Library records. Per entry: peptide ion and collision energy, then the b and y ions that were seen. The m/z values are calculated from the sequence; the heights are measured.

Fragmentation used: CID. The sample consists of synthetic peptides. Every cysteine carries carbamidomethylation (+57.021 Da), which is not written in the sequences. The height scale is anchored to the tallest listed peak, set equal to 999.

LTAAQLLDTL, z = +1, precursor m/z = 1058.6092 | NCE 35
- 348.177(2) [y3]
- 357.213(14) [b4]
- 461.261(4) [y4]
- 485.272(98) [b5]
- 574.345(43) [y5]
- 598.356(315) [b6]
- 702.403(75) [y6]
- 711.440(445) [b7]
- 773.440(57) [y7]
- 826.467(636) [b8]
- 844.477(50) [y8]
- 927.515(999) [b9]
- 945.525(8) [y9]

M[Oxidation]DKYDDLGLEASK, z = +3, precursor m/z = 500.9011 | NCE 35
- 147.113(4) [y1]
- 217.616(4) [y4++]
- 234.145(17) [y2]
- 263.070(6) [b2]
- 274.158(37) [y5++]
- 277.618(1) [b4++]
- 302.669(59) [y6++]
- 305.182(72) [y3]
- 335.131(18) [b5++]
- 359.211(98) [y7++]
- 391.165(6) [b3]
- 392.645(129) [b6++]
- 434.225(294) [y4]
- 449.187(377) [b7++]
- 474.238(26) [y9++]
- 477.697(155) [b8++]
- 534.239(129) [b9++]
- 547.309(180) [y5]
- 554.228(5) [b4]
- 555.769(3) [y10++]
- 598.761(73) [b10++]
- 604.330(999) [y6]
- 619.817(12) [y11++]
- 634.279(31) [b11++]
- 669.255(36) [b5]
- 677.795(31) [b12++]
- 717.414(41) [y7]
- 784.282(337) [b6]
- 832.441(9) [y8]
- 897.366(55) [b7]
- 947.468(1) [y9]
- 954.387(84) [b8]
- 1067.471(3) [b9]
- 1196.514(1) [b10]

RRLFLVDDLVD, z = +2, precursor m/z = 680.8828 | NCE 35
- 233.113(4) [y2]
- 313.210(8) [b2]
- 343.727(17) [b5++]
- 346.197(2) [y3]
- 393.261(39) [b6++]
- 426.294(3) [b3]
- 450.774(681) [b7++]
- 461.224(2) [y4]
- 508.288(999) [b8++]
- 564.830(165) [b9++]
- 573.362(13) [b4]
- 576.251(1) [y5]
- 602.832(1) [y10++]
- 614.364(290) [b10++]
- 686.446(6) [b5]
- 785.514(9) [b6]
- 788.404(2) [y7]
- 900.541(12) [b7]
- 935.472(1) [y8]
- 1015.568(6) [b8]
- 1048.556(1) [y9]
- 1128.652(2) [b9]
- 1204.657(2) [y10]
- 1227.721(1) [b10]

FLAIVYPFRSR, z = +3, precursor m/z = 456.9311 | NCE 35
- 175.119(1) [y1]
- 261.160(125) [b2]
- 262.151(21) [y2]
- 283.164(1) [y4++]
- 332.197(48) [b3]
- 413.222(30) [y6++]
- 418.252(4) [y3]
- 445.281(22) [b4]
- 462.756(53) [y7++]
- 519.298(137) [y8++]
- 544.349(7) [b5]
- 554.321(1) [b9++]
- 554.817(999) [y9++]
- 565.320(1) [y4]
- 597.837(1) [b10++]
- 611.359(18) [y10++]
- 662.373(5) [y5]
- 707.413(1) [b6]
- 804.465(1) [b7]
- 825.437(1) [y6]

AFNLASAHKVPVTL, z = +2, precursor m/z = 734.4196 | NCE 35
- 219.113(9) [b2]
- 233.150(49) [y2]
- 332.218(9) [y3]
- 333.156(78) [b3]
- 397.250(11) [y7++]
- 406.706(1) [b8++]
- 429.271(422) [y4]
- 446.240(51) [b4]
- 470.754(11) [b9++]
- 476.285(9) [y9++]
- 517.277(60) [b5]
- 520.288(40) [b10++]
- 528.339(69) [y5]
- 568.814(136) [b11++]
- 604.309(194) [b6]
- 618.348(440) [b12++]
- 625.367(109) [y12++]
- 656.434(140) [y6]
- 668.872(261) [b13++]
- 675.346(35) [b7]
- 698.901(34) [y13++]
- 793.493(172) [y7]
- 812.405(121) [b8]
- 864.530(65) [y8]
- 940.500(181) [b9]
- 951.562(194) [y9]
- 1022.599(377) [y10]
- 1039.568(999) [b10]
- 1135.683(19) [y11]
- 1136.621(17) [b11]
- 1235.690(50) [b12]
- 1249.726(9) [y12]
- 1336.737(1) [b13]